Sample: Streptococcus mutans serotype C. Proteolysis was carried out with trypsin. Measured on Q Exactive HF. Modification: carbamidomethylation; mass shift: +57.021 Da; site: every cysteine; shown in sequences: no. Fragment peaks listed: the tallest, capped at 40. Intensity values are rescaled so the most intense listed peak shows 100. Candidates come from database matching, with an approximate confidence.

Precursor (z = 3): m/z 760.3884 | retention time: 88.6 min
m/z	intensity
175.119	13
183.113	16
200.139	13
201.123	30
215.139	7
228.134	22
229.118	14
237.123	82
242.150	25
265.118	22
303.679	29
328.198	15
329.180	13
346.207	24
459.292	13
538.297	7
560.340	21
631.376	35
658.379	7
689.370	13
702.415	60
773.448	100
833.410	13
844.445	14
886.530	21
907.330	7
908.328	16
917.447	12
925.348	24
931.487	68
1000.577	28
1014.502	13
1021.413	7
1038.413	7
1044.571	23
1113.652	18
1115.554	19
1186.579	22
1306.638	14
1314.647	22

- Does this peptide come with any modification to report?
  Modifications to report: none.

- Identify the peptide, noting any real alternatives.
  TYDDTSNQLQLNIAAATIQAK
Estimated confidence: very high

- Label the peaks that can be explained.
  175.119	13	?
183.113	16	?
200.139	13	y(2)-H2O
201.123	30	y(2)-NH3
215.139	7	int TI
228.134	22	int LN
229.118	14	?
237.123	82	a(2)
242.150	25	int QL
265.118	22	b(2)
303.679	29	?
328.198	15	y(3)-H2O
329.180	13	y(3)-NH3
346.207	24	y(3)
459.292	13	y(4)
538.297	7	?
560.340	21	y(5)
631.376	35	y(6)
658.379	7	?
689.370	13	?
702.415	60	y(7)
773.448	100	y(8)
833.410	13	?
844.445	14	?
886.530	21	y(9)
907.330	7	?
908.328	16	b(8)-NH3
917.447	12	?
925.348	24	b(8)
931.487	68	?
1000.577	28	y(10)
1014.502	13	?
1021.413	7	b(9)-NH3
1038.413	7	?
1044.571	23	?
1113.652	18	y(11)
1115.554	19	?
1186.579	22	?
1306.638	14	?
1314.647	22	?

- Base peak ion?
  The peak at m/z 773.448 is the ion y(8), which here means the last 8 residues (AAATIQAK), charge 1+.

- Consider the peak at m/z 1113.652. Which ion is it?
  m/z 1113.652 is assigned as y(11), that is, the last 11 residues (LNIAAATIQAK), charge 1+.